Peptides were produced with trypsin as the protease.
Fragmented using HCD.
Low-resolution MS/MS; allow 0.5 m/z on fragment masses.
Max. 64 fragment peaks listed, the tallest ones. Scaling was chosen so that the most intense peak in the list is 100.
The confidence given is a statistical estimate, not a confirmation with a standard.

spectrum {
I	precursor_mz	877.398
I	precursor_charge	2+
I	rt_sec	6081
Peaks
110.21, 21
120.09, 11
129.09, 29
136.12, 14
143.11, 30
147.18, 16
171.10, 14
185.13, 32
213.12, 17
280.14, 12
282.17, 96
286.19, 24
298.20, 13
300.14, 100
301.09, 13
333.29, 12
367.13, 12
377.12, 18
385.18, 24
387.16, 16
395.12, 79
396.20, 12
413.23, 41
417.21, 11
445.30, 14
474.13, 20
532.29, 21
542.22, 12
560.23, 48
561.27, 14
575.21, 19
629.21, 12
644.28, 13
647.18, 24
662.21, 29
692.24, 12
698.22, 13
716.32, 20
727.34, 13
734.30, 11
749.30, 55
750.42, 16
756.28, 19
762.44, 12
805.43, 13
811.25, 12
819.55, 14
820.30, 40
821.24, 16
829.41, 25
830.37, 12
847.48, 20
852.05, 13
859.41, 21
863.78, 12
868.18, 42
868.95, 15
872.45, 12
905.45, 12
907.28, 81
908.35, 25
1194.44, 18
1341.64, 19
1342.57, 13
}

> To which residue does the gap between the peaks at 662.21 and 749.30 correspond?
The match is serine (S): gap 87.09, residue mass 87.03.

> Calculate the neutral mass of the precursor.
Taking the proton mass 1.00728 off the m/z and then multiplying by 2 gives 1752.781 Da.

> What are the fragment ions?
120.09,imm(F)
185.13,a2
213.12,b2
282.17,b3-H2O
300.14,y3
385.18,a4
387.16,y4
395.12,b4-H2O
396.20,b4-H2O isotope
413.23,b4
474.13,y5
532.29,a5
542.22,b5-H2O
560.23,b5
561.27,b5 isotope
575.21,y6
629.21,b6-H2O
647.18,b6
662.21,y7
716.32,b7-H2O
734.30,b7
749.30,y8
750.42,y8 isotope
820.30,y9
821.24,y9 isotope
829.41,b8-H2O
830.37,b8-H2O isotope
847.48,b8
868.18,precursor-H2O²⁺
907.28,y10
908.35,y10 isotope
1194.44,y13
1341.64,y14
1342.57,y14 isotope

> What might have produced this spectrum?
* DPSLFSSLSASSTSSHGS [99%]

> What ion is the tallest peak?
m/z 300.14 corresponds to y3, i.e. the last 3 residues (HGS), charge 1+.